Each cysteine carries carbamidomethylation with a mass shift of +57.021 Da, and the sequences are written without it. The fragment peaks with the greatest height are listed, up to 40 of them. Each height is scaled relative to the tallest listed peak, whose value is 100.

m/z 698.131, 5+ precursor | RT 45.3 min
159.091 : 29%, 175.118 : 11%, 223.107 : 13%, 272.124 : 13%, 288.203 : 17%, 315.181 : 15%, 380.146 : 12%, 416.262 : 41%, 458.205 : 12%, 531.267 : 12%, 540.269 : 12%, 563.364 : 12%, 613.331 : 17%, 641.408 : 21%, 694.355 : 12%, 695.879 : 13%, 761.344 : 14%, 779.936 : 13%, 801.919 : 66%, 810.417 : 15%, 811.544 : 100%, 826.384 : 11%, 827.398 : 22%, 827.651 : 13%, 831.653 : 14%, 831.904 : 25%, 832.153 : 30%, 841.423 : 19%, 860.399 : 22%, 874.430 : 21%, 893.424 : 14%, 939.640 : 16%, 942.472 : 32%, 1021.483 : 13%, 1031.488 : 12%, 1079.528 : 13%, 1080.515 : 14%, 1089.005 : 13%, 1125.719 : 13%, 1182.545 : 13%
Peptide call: YPIEHGIVTNWDDMEK(carb)IWHHTFYNELR - 30%
Precursor neutral mass: 3485.619 Da
Ion assignments: 942.47 (y7), 159.09 (Imm-W), 841.42 (y6), 288.20 (y2), 810.42 (b7), 1089.01 (y16++), 1079.53 (y8), 531.27 (y8-H2O++), 1031.49 (y15++), 540.27 (y8++), 694.36 (y5), 175.12 (y1), 826.38 (y18+++)

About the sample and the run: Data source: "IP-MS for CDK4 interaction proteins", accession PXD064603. The biological source of the sample is Homo sapiens. Sample conditions: strain: HEK-293T; material: cells; genotype: Flag empty vector; treatment: anti-Flag immunoprecipitation; time: 48 h after transfection; extract: Flag M2-agarose pull-down, SDS-PAGE. Proteins were digested with trypsin. The mass spectrometer used was Orbitrap Fusion Lumos, with HCD as the fragmentation method.